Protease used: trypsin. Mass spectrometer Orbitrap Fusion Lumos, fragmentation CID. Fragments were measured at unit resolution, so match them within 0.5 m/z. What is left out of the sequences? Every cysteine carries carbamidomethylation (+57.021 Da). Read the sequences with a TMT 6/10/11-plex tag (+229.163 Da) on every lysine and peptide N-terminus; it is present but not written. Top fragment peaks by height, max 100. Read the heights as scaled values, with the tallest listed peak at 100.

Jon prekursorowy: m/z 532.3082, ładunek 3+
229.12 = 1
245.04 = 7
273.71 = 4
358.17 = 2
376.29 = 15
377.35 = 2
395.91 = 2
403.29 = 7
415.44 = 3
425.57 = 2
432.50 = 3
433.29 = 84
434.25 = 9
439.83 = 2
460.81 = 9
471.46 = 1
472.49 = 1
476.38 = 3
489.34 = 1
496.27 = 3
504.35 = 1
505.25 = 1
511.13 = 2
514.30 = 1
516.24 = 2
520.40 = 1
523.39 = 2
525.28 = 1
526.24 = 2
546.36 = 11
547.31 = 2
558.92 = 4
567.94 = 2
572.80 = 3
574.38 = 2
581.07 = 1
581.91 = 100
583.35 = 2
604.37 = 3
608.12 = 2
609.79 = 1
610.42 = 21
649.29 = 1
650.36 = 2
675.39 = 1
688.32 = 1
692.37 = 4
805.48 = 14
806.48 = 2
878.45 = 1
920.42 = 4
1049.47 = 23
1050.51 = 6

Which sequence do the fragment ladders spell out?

From precursor m/z 532.3082 and charge 3+, the neutral mass comes to 1593.903 Da.

y ladder (C-terminus first), start = water + proton (19.018):
y1 376.29: +357.27 = K(+229.16)
y2 433.29: +57.00 = G
y3 546.36: +113.07 = L/I
Mass difference, last y ion to MH+: 1048.55 = residues left unassigned

For the b series, read from the N-terminus and start from a proton (1.007):
b2 476.38: +475.37 = possibly D + M, or F + V, or M(+15.99) + V, after taking off the terminal +229.16 (order not shown)
b4 692.37: +215.99 = possibly D + T, or E + S (order not shown)
b5 805.48: +113.11 = L/I
b6 920.42: +114.94 = D
b7 1049.47: +129.05 = E
From the final b ion to the full peptide (MH+, water subtracted): 527.43 = residues left unassigned

That gives [475.37 Da][215.99 Da]LDELGK; these steps do not settle the rest. Mass does not tell L from I, so L stands for either.

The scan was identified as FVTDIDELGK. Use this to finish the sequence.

The gap of 475.37 is [TMT6plex]-FV, calculated 475.300.
The gap of 215.99 is TD, calculated 216.075.
Its calculated mass is 1593.902 Da, and the precursor gives 1593.903.

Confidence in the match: almost certain
Explained peaks:
376.29  y1+
433.29  y2+
546.36  y3+
273.71  y3++
395.91  y5++
476.38  b2+
692.37  b4+
805.48  b5+
403.29  b5++
920.42  b6+
460.81  b6++
1049.47  b7+
581.91  b8++
572.80  b8-H2O++
434.25  y2+ iso1
547.31  y3+ iso1
806.48  b5+ iso1
1050.51  b7+ iso1